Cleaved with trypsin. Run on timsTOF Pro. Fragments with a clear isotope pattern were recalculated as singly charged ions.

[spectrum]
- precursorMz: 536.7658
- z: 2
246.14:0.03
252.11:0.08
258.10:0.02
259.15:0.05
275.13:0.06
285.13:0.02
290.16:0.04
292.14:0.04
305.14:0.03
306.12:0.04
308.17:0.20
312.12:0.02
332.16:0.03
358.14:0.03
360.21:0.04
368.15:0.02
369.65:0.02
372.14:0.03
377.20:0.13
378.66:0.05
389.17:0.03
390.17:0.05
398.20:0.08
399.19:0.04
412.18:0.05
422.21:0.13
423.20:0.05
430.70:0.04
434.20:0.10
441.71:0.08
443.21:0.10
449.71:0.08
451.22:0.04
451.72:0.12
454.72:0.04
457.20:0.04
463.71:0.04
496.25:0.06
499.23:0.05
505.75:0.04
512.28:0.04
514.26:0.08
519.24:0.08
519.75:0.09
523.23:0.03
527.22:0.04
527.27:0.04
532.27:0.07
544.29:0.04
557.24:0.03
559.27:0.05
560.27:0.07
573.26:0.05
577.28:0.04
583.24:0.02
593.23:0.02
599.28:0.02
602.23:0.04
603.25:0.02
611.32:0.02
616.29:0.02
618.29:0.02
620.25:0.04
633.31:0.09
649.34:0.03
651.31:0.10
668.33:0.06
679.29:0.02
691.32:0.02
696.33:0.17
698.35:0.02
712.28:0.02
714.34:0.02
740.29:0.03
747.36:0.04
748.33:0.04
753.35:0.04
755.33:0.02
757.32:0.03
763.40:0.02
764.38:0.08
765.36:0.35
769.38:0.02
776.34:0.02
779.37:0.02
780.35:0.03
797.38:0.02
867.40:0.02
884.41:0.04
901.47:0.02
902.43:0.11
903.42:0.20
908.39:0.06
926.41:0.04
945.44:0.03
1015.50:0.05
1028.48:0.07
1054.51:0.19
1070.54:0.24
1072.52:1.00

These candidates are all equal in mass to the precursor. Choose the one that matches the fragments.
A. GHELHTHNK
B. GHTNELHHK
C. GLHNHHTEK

Best fit: C
b and y ions matched: 3 for A, 3 for B and 14 for C.

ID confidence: 0.99
Fragment assignments: 290.16 (b3-H2O), 308.17 (b3), 368.15 (int. HTE), 377.20 (y3), 389.17 (int. HNH), 399.19 (b7²⁺), 422.21 (b4), 451.72 (y7²⁺), 463.71 (b8²⁺), 496.25 (y4-H2O), 514.26 (y4), 559.27 (b5), 633.31 (y5-H2O), 651.31 (y5), 668.33 (a6), 696.33 (b6), 747.36 (y6-H2O), 748.33 (y6-NH3), 765.36 (y6), 769.38 (a7), 779.37 (b7-H2O), 780.35 (b7-NH3), 797.38 (b7), 884.41 (y7-H2O), 926.41 (b8), 1015.50 (y8), 1072.52 (parent)